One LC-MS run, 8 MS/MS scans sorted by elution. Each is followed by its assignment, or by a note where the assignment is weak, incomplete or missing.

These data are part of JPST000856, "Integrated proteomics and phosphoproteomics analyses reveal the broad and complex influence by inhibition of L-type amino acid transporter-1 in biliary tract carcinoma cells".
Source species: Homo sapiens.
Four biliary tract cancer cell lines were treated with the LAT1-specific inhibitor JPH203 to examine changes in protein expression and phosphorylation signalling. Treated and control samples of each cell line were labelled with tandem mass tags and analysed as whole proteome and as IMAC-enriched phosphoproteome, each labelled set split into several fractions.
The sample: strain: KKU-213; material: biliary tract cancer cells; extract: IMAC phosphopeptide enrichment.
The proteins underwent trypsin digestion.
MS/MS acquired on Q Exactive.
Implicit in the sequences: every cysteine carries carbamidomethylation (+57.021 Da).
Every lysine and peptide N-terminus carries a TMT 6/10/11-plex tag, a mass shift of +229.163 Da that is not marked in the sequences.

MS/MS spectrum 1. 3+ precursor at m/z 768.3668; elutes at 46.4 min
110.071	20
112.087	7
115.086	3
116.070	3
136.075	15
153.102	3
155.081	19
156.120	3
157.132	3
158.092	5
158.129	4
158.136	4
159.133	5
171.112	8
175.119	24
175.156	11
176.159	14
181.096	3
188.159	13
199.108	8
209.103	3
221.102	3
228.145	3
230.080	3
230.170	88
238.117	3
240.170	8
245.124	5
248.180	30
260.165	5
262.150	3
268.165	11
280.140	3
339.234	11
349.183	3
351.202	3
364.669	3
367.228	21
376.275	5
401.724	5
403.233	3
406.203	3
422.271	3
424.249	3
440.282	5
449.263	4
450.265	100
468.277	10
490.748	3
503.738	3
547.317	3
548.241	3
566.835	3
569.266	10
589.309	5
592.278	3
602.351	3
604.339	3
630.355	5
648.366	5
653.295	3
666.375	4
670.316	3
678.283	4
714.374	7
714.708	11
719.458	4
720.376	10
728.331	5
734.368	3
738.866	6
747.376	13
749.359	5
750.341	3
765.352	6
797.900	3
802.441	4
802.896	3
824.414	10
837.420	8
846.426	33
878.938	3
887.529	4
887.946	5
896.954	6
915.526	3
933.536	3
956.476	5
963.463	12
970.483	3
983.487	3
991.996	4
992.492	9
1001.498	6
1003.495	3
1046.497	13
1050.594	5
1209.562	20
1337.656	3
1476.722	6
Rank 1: HT(+79.97)PTPGIYM(+15.99)GRPTYGSSR
Est. probability: 0.55
Other contenders: HTPT(+79.97)PGIYM(+15.99)GRPTYGSSR, 0.40
Fragment ions (first sequence): 450.265 [b(2)-H3PO4] | 230.170 [cleaved tag] | 175.119 [y(1)] | 367.228 [b(1)] | 110.071 [Imm-H] | 136.075 [Imm-Y] | 963.463 [y(9)-NH3] | 268.165 [internal PGI] | 339.234 [a(1)] | 569.266 [y(5)] | 112.087 [Imm-R-NH3] | 401.724 [b(6)-H3PO4 2+] | 158.092 [y(1)-NH3] | 728.331 [b(4)-H2O] | 749.359 [y(7)-H2O] | 648.366 [b(4)-H3PO4] | 245.124 [y(2)-NH3] | 802.441 [b(6)-H3PO4] | 406.203 [y(4)] | 670.316 [y(6)] | 490.748 [y(9) 2+] | 915.526 [b(7)-H3PO4] | 262.150 [y(2)] | 364.669 [b(4)-H2O 2+] | 548.241 [b(2)] | 547.317 [b(3)-H3PO4] | 750.341 [y(7)-NH3] | 349.183 [y(3)]

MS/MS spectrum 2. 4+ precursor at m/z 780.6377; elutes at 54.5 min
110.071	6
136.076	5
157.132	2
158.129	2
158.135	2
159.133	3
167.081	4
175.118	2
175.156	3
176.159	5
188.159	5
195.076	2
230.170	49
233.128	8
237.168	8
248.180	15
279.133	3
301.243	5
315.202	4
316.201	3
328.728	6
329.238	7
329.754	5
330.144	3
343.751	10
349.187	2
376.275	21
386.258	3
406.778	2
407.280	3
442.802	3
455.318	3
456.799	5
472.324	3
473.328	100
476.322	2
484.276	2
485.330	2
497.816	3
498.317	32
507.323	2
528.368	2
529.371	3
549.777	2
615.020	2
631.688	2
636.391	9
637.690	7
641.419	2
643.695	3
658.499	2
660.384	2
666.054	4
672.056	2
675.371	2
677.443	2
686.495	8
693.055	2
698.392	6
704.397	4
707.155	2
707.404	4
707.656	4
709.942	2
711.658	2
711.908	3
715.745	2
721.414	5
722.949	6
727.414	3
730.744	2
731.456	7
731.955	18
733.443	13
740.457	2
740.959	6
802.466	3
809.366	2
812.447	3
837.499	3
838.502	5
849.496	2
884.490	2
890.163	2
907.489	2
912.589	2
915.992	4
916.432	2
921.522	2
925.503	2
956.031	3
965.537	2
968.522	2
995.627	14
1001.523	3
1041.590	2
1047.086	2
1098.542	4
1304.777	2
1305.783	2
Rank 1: VKPET(+79.97)PPRQSHSGS(+79.97)IS(+79.97)PYPK
Est. probability: 0.65
Other contenders: VKPET(+79.97)PPRQSHS(+79.97)GSIS(+79.97)PYPK, 0.20
Fragment ions (first sequence): 473.328 [y(2)] | 230.170 [cleaved tag] | 498.317 [b(5)-H3PO4 2+] | 376.275 [y(1)] | 995.627 [b(5)-H3PO4] | 733.443 [y(4)] | 343.751 [b(2) 2+] | 636.391 [y(3)] | 686.495 [b(2)] | 237.168 [y(2) 2+] | 329.238 [b(1)] | 110.071 [Imm-H] | 456.799 [b(4) 2+] | 301.243 [a(1)] | 136.076 [Imm-Y] | 802.466 [y(5)-H3PO4] | 455.318 [y(2)-H2O] | 658.499 [a(2)] | 912.589 [b(4)] | 921.522 [b(13)-H3PO4 2+] | 849.496 [b(11)-H3PO4 2+]

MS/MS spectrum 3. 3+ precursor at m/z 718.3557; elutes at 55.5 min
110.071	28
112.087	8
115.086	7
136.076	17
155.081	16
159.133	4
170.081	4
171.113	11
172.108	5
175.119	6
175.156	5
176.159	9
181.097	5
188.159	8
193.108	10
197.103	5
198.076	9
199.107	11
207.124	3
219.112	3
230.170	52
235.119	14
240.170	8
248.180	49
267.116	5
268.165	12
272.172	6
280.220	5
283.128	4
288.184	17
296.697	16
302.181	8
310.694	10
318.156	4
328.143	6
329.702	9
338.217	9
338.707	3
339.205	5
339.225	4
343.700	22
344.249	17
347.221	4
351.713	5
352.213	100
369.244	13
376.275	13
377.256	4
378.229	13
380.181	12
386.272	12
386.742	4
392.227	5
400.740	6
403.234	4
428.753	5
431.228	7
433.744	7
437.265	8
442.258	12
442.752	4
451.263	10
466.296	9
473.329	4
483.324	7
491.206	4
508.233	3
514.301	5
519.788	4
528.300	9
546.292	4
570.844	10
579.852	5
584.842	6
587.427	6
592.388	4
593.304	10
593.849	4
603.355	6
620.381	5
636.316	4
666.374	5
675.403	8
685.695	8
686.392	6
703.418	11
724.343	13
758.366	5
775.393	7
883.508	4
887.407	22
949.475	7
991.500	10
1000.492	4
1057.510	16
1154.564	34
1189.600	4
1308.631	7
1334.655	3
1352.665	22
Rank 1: RPHT(+79.97)PTPGIYMGRPTY
Est. probability: 0.99
PTMs: phosphorylation on T4
Theoretical neutral mass: 2152.0492 Da
Specificity: one end was not made by the enzyme
Fragment ions: 352.213 [b(4)-H3PO4 2+] | 230.170 [cleaved tag] | 1154.564 [y(10)] | 110.071 [Imm-H] | 887.407 [y(7)] | 1352.665 [y(12)] | 136.076 [Imm-Y] | 1057.510 [y(9)] | 724.343 [y(6)] | 386.272 [b(1)] | 380.181 [y(3)] | 268.165 [internal PGI] | 703.418 [b(4)-H3PO4] | 310.694 [b(3) 2+] | 451.263 [b(6)-H3PO4 2+] | 593.304 [y(5)] | 466.296 [b(2)-NH3] | 528.300 [b(8)-H3PO4 2+] | 685.695 [prec-H3PO4 3+] | 302.181 [b(3)-NH3 2+] | 112.087 [Imm-R-NH3] | 431.228 [internal PGIY] | 483.324 [b(2)] | 584.842 [b(9)-H3PO4 2+] | 603.355 [b(3)-NH3] | 400.740 [b(5)-H3PO4 2+] | 666.374 [b(10)-H3PO4 2+] | 620.381 [b(3)] | 592.388 [a(3)] | 283.128 [y(2)] | 1000.492 [y(8)] | 508.233 [internal YMGR] | 1334.655 [y(12)-H2O]

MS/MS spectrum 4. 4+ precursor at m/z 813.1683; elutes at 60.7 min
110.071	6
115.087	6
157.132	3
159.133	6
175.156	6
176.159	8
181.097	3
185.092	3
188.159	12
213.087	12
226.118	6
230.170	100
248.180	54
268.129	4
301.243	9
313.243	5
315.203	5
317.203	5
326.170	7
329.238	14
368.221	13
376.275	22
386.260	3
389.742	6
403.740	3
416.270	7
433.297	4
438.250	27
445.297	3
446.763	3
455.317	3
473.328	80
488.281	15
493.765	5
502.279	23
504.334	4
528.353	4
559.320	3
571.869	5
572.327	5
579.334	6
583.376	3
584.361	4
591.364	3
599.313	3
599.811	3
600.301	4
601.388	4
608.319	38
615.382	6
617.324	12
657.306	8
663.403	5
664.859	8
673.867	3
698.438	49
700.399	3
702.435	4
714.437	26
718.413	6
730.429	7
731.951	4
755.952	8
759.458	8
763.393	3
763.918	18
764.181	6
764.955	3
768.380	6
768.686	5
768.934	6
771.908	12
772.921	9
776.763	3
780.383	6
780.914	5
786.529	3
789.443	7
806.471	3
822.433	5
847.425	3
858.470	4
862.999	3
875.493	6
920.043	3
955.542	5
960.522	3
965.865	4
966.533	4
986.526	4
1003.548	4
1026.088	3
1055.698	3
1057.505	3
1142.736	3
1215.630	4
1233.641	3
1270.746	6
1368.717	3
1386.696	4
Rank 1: VSYRAS(+79.97)QPDLVDT(+79.97)PTSSKPQPK with an M+1 precursor
Est. probability: 0.90
Other contenders: VSYRAS(+79.97)QPDLVDTPT(+79.97)SSKPQPK with an M+1 precursor, 0.05
PTMs: phosphorylation on S6 and phosphorylation on T13
Theoretical neutral mass: 3247.6500 Da
Fragment ions (first sequence): 230.170 [cleaved tag] | 473.328 [y(2)] | 698.438 [y(4)] | 438.250 [b(6)-H3PO4 2+] | 714.437 [y(9) 2+] | 502.279 [b(7)-H3PO4 2+] | 376.275 [y(1)] | 329.238 [b(1)] | 368.221 [b(4) 2+] | 771.908 [b(12)-H3PO4 2+] | 213.087 [internal PD] | 301.243 [a(1)] | 755.952 [y(10)-H3PO4 2+] | 664.859 [b(10)-H3PO4 2+] | 657.306 [b(9) 2+] | 326.170 [internal PDL] | 416.270 [b(2)] | 730.429 [internal PTSSK] | 789.443 [b(5)-NH3] | 718.413 [b(4)-NH3] | 875.493 [b(6)-H3PO4] | 226.118 [internal QP] | 579.334 [b(3)] | 615.382 [y(7) 2+] | 571.869 [y(6) 2+] | 1215.630 [b(9)-H3PO4] | 584.361 [y(3)-NH3] | 528.353 [y(5) 2+] | 601.388 [y(3)] | 1003.548 [b(7)-H3PO4] | 806.471 [b(5)] | 403.740 [b(5) 2+] | 185.092 [internal PD-CO] | 455.317 [y(2)-H2O] | 1142.736 [y(6)] | 583.376 [y(3)-H2O] | 862.999 [y(12)-H3PO4 2+] | 1055.698 [y(5)] | 445.297 [internal SK]

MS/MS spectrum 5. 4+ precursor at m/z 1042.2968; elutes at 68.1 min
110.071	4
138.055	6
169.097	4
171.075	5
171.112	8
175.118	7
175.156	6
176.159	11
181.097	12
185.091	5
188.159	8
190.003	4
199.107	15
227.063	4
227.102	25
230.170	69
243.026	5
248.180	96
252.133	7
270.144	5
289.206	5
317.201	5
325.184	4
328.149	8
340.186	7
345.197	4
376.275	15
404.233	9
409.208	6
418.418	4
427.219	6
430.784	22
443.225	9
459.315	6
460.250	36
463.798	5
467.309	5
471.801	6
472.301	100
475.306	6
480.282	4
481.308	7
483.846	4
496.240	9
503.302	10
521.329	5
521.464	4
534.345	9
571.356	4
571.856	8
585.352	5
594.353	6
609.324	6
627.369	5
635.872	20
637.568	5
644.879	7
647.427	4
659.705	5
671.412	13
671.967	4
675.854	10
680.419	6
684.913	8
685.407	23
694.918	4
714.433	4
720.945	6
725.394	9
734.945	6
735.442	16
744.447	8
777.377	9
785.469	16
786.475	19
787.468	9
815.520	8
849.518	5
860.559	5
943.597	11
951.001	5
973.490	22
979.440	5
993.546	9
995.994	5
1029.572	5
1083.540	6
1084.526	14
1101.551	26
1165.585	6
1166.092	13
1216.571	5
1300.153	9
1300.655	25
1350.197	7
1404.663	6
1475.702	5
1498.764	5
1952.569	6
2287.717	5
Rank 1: SSVKT(+79.97)PESIVPIAPELQPSTSRNQLVT(+79.97)PEPTSR with an M+2 precursor
Est. probability: 0.45
Other contenders: SSVKT(+79.97)PESIVPIAPELQPSTS(+79.97)RNQLVTPEPTSR with an M+2 precursor, 0.15; SSVKT(+79.97)PESIVPIAPELQPS(+79.97)TSRNQLVTPEPTSR with an M+2 precursor, 0.10; SSVKT(+79.97)PESIVPIAPELQPST(+79.97)SRNQLVTPEPTSR with an M+2 precursor, 0.10
Fragment ions (first sequence): 472.301 [b(5)-H3PO4 2+] | 230.170 [cleaved tag] | 460.250 [y(4)] | 685.407 [b(9)-H3PO4 2+] | 430.784 [b(4) 2+] | 735.442 [b(10)-H3PO4 2+ iso1] | 943.597 [b(5)-H3PO4] | 503.302 [b(3)] | 443.225 [y(4)-NH3] | 404.233 [b(2)] | 725.394 [b(9)-H2O 2+] | 328.149 [internal EPT] | 340.186 [internal PEL] | 175.118 [y(1)] | 475.306 [a(3)] | 427.219 [internal PESI] | 734.945 [b(10)-H3PO4 2+] | 289.206 [a(1)] | 317.201 [b(1)] | 860.559 [b(4)] | 585.352 [b(7)-H3PO4 2+]

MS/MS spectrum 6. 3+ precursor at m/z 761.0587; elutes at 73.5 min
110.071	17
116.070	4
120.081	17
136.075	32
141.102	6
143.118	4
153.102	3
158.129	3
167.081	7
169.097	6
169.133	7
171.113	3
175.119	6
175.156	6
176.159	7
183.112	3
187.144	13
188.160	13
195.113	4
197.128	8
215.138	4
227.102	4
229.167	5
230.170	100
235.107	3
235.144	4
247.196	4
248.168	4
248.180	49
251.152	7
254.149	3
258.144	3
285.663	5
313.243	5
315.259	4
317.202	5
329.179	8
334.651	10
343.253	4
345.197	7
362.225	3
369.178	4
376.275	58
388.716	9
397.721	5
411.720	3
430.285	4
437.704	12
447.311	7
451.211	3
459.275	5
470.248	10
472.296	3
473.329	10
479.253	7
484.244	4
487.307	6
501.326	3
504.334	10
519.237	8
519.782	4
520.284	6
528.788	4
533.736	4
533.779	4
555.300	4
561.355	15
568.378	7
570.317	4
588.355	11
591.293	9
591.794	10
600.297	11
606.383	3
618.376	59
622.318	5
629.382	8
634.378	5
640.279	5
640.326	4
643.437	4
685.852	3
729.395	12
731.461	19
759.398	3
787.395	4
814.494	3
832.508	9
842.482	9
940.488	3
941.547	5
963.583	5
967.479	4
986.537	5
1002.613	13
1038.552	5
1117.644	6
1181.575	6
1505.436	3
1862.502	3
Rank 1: DRS(+79.97)SFYVN(+0.98)GLTLGGQK
Est. probability: 0.90
PTMs: phosphorylation on S3 and deamidation on N8
Theoretical neutral mass: 2280.1557 Da
Fragment ions: 230.170 [cleaved tag] | 618.376 [y(4)] | 376.275 [y(1)] | 136.075 [Imm-Y] | 731.461 [y(5)] | 120.081 [Imm-F] | 561.355 [y(3)] | 1002.613 [y(8)] | 334.651 [b(3) 2+] | 504.334 [y(2)] | 591.794 [b(8)-H3PO4 2+ iso1] | 832.508 [y(6)] | 591.293 [b(8)-H3PO4 2+] | 329.179 [b(4)-H3PO4 2+] | 345.197 [b(1)] | 251.152 [b(2) 2+] | 1181.575 [b(8)-H3PO4] | 1117.644 [y(9)] | 487.307 [y(2)-NH3] | 640.279 [b(8) 2+] | 285.663 [b(3)-H3PO4 2+] | 317.202 [a(1)] | 533.779 [b(7)-H3PO4 2+] | 484.244 [b(6)-H3PO4 2+] | 570.317 [b(3)-H3PO4] | 967.479 [b(6)-H3PO4] | 814.494 [y(6)-H2O]

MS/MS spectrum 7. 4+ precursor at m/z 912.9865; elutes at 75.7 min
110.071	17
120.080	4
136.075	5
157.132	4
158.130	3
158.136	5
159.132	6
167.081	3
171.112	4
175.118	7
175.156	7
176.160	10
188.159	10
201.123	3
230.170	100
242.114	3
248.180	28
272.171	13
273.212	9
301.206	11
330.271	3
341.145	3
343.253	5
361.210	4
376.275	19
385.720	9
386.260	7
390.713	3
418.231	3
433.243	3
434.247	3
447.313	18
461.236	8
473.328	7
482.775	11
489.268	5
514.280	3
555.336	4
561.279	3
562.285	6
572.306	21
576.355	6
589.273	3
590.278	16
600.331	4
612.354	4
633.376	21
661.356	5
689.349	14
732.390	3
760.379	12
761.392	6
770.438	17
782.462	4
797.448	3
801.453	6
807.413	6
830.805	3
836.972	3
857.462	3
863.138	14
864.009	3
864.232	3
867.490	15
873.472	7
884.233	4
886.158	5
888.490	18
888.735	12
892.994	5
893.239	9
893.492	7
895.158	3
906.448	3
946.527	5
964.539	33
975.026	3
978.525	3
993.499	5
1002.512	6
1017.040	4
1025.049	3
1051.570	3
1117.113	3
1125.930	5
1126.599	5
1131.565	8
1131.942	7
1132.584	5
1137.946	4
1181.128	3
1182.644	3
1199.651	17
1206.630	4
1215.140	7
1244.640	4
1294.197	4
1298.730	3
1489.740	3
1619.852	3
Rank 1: ACEVALEEIKAETEKQS(+79.97)PPHGEAK with an M+1 precursor
Est. probability: 0.55
Other contenders: ACEVALEEIKAET(+79.97)EKQSPPHGEAK with an M+1 precursor, 0.40
Fragment ions (first sequence): 230.170 [cleaved tag] | 964.539 [y(7)] | 633.376 [y(4)] | 376.275 [y(1)] | 447.313 [y(2)] | 110.071 [Imm-H] | 770.438 [y(5)] | 590.278 [b(3)] | 867.490 [y(6)] | 689.349 [b(4)] | 760.379 [b(5)] | 301.206 [b(1)] | 482.775 [y(7) 2+] | 273.212 [a(1)] | 385.720 [y(5) 2+] | 1131.565 [b(8)] | 461.236 [b(2)] | 873.472 [b(6)] | 801.453 [b(10) 2+] | 1002.512 [b(7)] | 576.355 [y(3)] | 562.285 [a(3)] | 661.356 [a(4)] | 946.527 [y(7)-H2O] | 1244.640 [b(9)] | 434.247 [y(6) 2+] | 975.026 [y(14)-H3PO4 2+] | 433.243 [a(2)] | 836.972 [b(11) 2+] | 732.390 [a(5)] | 589.273 [internal PPHGEA]

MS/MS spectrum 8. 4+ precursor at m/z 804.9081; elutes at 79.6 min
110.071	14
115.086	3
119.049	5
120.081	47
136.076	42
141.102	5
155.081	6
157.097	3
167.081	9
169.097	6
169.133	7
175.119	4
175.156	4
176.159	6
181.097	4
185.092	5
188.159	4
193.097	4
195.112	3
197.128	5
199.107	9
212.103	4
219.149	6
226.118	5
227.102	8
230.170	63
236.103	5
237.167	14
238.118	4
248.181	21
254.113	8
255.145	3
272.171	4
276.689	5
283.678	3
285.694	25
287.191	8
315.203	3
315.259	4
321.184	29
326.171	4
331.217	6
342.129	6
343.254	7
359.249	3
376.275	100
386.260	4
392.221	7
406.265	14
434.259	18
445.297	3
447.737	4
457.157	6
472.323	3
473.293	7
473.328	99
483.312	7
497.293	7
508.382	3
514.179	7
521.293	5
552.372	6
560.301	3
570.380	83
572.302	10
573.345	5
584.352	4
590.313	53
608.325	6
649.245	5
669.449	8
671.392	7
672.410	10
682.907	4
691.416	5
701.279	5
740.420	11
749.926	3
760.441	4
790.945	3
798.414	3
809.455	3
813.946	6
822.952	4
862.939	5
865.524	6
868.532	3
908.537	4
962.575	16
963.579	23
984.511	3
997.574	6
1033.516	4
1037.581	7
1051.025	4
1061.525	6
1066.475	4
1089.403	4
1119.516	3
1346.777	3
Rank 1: GFSS(+79.97)PPQIKDEPEDDGYFVPPK
Est. probability: 0.95
PTMs: phosphorylation on S4
Theoretical neutral mass: 3215.6036 Da
Specificity: one end was not made by the enzyme
Fragment ions: 376.275 [y(1)] | 473.328 [y(2)] | 570.380 [y(3)] | 230.170 [cleaved tag] | 590.313 [b(4)-H3PO4] | 120.081 [Imm-F] | 136.076 [Imm-Y] | 285.694 [y(3) 2+] | 434.259 [b(2)] | 406.265 [a(2)] | 237.167 [y(2) 2+] | 199.107 [internal EP-CO] | 227.102 [internal EP] | 287.191 [b(1)] | 669.449 [y(4)] | 169.133 [internal VP-CO] | 514.179 [internal PEDDG] | 473.293 [internal KD] | 813.946 [b(11)-H3PO4 2+] | 552.372 [y(3)-H2O] | 342.129 [internal DEP] | 457.157 [internal PEDD] | 521.293 [b(3)] | 197.128 [internal VP] | 226.118 [internal PQ] | 862.939 [b(11) 2+] | 908.537 [internal PPQIKD] | 359.249 [y(1)-NH3] | 798.414 [b(10) 2+] | 445.297 [internal KD-CO] | 984.511 [b(14)-H3PO4 2+] | 1119.516 [b(16) 2+] | 195.112 [internal PP]